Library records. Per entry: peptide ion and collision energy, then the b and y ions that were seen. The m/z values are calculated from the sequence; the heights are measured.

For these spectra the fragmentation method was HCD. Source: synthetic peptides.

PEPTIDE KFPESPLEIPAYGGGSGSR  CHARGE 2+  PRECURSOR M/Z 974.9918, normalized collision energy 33
908.422 [100] "y10"
1360.686 [42] "y14"
1021.506 [23] "y11"
1673.813 [17] "y17"
1447.718 [16] "y15"
1150.549 [12] "y12"
837.410 [8] "y17²⁺"
577.269 [6] "y7"
1263.633 [6] "y13"
276.171 [4] "b2"
740.332 [4] "y8"
811.369 [4] "y9"
1576.760 [4] "y16"
175.119 [3] "y1"
589.298 [3] "b5"
910.944 [3] "y18²⁺"
928.477 [3] "b8"
1041.562 [3] "b9"
502.266 [2] "b4"
520.247 [2] "y6"
680.846 [2] "y14²⁺"
406.204 [1] "y4"
454.715 [1] "y10²⁺"
724.362 [1] "y15²⁺"

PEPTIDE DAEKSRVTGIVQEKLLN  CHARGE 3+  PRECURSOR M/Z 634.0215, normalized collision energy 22
133.061 [100] "y1"
578.820 [50] "b11²⁺"
884.502 [47] "b16²⁺"
246.145 [44] "y2"
529.285 [41] "b10²⁺"
827.960 [41] "b15²⁺"
642.849 [28] "b12²⁺"
744.425 [28] "y6"
771.418 [28] "b14²⁺"
422.250 [22] "y7²⁺"
728.928 [22] "y13²⁺"
616.366 [19] "y5"
707.370 [19] "b13²⁺"
792.975 [16] "y14²⁺"
843.493 [16] "y7"
187.071 [12] "b2"
316.114 [9] "b3"
372.716 [9] "y6²⁺"
393.709 [9] "b7²⁺"
444.233 [9] "b8²⁺"
857.497 [9] "y15²⁺"
472.743 [6] "b9²⁺"
1057.564 [6] "b10"

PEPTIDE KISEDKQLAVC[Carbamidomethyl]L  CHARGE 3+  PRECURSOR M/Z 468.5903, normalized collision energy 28
556.819 [100] "b10²⁺"
507.285 [89] "b9²⁺"
292.133 [86] "y2"
132.102 [72] "y1"
636.834 [27] "b11²⁺"
573.288 [23] "b5"
471.766 [20] "b8²⁺"
242.186 [10] "b2"
458.261 [9] "b4"
701.383 [9] "b6"
829.441 [8] "b7"
1013.563 [8] "b9"
329.218 [5] "b3"
391.201 [5] "y3"
415.224 [5] "b7²⁺"
942.525 [5] "b8"
538.276 [3] "y9²⁺"
416.241 [2] "y7²⁺"
462.238 [2] "y4"

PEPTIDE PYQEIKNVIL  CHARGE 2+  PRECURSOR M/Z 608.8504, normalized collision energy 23
972.515 [100] "b8"
486.761 [96] "b8²⁺"
543.303 [82] "b9²⁺"
631.309 [76] "b5"
245.186 [39] "y2"
956.578 [37] "y8"
261.123 [29] "b2"
518.225 [27] "b4"
1085.599 [25] "b9"
389.182 [20] "b3"
828.519 [18] "y7"
132.102 [14] "y1"
586.392 [14] "y5"
873.446 [12] "b7"
699.476 [10] "y6"
759.404 [10] "b6"
1119.641 [10] "y9"
437.227 [8] "b7²⁺"
560.324 [4] "y9²⁺"
478.792 [2] "y8²⁺"

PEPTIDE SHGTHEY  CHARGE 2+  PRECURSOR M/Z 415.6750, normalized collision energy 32
225.098 [100] "b2"
182.081 [49] "y1"
260.617 [36] "b5²⁺"
606.252 [35] "y5"
372.159 [34] "y6²⁺"
520.226 [34] "b5"
448.183 [28] "y3"
325.138 [23] "b6²⁺"
383.167 [22] "b4"
282.120 [17] "b3"